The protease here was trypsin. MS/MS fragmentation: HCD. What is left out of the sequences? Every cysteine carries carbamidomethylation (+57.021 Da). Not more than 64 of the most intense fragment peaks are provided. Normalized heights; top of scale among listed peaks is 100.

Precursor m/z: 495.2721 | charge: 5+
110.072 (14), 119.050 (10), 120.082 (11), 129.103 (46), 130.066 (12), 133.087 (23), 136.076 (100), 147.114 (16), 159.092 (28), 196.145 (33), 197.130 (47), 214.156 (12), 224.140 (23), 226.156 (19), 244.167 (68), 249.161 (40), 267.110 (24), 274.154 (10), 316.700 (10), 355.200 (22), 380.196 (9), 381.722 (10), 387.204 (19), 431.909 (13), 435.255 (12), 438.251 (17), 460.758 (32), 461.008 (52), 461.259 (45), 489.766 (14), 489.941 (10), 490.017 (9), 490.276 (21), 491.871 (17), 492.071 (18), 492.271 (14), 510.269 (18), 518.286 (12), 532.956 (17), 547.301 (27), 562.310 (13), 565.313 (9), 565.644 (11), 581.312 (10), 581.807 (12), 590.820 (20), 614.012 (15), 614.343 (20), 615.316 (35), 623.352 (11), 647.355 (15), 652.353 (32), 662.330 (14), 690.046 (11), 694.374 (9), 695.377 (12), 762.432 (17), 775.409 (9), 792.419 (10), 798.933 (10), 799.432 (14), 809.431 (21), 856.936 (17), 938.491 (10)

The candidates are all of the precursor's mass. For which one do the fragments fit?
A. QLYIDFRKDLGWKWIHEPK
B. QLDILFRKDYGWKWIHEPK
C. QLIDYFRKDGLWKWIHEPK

The peptide is QLYIDFRKDLGWKWIHEPK (A).

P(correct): 99%
Labelled peaks:
110.07 imm. H
120.08 imm. F
129.10 y1-H2O+
136.08 imm. Y
147.11 y1+
159.09 imm. W
214.16 a2+
224.14 b2-H2O+
226.16 y2-H2O+
244.17 y2+
267.11 int HE
355.20 y3-H2O+
380.20 int IHE
387.20 b3-H2O+
431.91 y10+++
460.76 y7-NH3++
491.87 p-NH3^5
492.07 p-NH3^5 isotope
492.27 p-NH3^5 2nd isotope
510.27 y4+
547.30 int DFRK
562.31 y8++
581.31 b9-H2O++
581.81 b9-NH3++
590.82 y9++
614.01 y14+++
614.34 y14+++ isotope
615.32 b5-H2O+
623.35 y5+
647.36 y10++
652.35 y15+++
690.05 y16+++
792.42 y6-NH3+
809.43 y6+